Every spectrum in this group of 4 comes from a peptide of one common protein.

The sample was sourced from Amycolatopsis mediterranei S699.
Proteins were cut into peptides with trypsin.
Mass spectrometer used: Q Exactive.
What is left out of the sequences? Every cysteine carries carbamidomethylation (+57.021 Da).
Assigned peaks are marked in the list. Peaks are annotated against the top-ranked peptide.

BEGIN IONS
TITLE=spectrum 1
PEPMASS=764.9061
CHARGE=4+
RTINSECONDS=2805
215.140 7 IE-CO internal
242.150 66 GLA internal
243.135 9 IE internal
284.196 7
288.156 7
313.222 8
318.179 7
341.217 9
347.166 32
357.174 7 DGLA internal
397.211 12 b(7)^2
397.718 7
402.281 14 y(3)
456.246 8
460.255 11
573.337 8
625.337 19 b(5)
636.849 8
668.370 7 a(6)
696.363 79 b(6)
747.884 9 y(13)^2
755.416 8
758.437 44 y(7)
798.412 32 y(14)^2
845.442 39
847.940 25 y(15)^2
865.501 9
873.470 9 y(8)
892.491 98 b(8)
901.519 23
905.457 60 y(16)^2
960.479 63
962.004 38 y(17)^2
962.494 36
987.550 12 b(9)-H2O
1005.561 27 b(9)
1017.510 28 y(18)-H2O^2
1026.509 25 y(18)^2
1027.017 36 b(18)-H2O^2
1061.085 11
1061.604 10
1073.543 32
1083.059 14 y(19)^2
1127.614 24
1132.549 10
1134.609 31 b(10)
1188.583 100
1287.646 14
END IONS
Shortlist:
- RLPEEAPVIELDVTNQEHLDGLADKVR [99%]

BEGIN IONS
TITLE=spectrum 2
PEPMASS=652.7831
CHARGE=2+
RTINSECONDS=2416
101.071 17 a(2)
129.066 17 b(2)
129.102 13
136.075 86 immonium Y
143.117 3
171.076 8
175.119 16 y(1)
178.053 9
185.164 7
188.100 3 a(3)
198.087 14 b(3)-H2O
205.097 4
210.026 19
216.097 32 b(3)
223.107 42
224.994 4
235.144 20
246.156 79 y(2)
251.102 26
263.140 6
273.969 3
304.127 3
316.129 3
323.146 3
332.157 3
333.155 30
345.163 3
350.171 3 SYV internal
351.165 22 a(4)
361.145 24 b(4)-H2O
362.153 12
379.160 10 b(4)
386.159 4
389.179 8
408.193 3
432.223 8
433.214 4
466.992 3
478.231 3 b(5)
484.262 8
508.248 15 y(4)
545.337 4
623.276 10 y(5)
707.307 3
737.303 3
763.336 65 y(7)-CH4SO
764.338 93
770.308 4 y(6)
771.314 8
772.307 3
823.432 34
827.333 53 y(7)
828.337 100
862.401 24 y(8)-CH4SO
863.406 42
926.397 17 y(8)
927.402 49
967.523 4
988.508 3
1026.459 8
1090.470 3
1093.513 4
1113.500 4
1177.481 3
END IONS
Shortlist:
- GASYVGM[+15.9949]DFDAR [99%]

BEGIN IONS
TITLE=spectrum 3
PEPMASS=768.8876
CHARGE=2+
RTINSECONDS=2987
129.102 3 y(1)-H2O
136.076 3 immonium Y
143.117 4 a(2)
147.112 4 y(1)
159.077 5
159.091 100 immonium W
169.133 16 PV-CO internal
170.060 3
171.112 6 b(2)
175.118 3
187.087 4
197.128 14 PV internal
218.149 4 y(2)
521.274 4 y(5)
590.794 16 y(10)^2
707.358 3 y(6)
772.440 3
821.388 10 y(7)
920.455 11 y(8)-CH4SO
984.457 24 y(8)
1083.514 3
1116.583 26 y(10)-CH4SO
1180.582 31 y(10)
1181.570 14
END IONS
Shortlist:
- VAWPVYNWM[+15.9949]GVAK [99%]

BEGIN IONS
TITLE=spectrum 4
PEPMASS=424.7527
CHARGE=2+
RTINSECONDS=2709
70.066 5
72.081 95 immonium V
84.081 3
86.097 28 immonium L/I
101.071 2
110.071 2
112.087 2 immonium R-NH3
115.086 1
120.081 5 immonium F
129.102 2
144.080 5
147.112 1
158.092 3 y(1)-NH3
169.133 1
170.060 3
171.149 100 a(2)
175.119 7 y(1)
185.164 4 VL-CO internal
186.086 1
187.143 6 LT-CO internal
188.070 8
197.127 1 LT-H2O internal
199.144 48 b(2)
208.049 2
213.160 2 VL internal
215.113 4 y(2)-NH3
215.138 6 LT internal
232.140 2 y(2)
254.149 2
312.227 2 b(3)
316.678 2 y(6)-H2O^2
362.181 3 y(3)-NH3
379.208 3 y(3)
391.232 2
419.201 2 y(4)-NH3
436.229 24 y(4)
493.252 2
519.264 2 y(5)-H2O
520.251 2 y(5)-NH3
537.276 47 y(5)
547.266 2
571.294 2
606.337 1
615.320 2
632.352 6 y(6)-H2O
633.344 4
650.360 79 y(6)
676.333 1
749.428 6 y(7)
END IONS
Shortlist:
- VVLTGFGR [99%]

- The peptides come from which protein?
  Enoyl-[acyl-carrier-protein] reductase [NADH] (RAM_25150, A0A9R0NZJ6).

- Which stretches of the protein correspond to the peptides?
  VVLTGFGR (36-43), RLPEEAPVIELDVTNQEHLDGLADKVR (53-79), GASYVGMDFDAR (137-148), VAWPVYNWMGVAK (149-161).

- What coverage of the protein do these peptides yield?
  Coverage by residue: 60 of 255 (24%).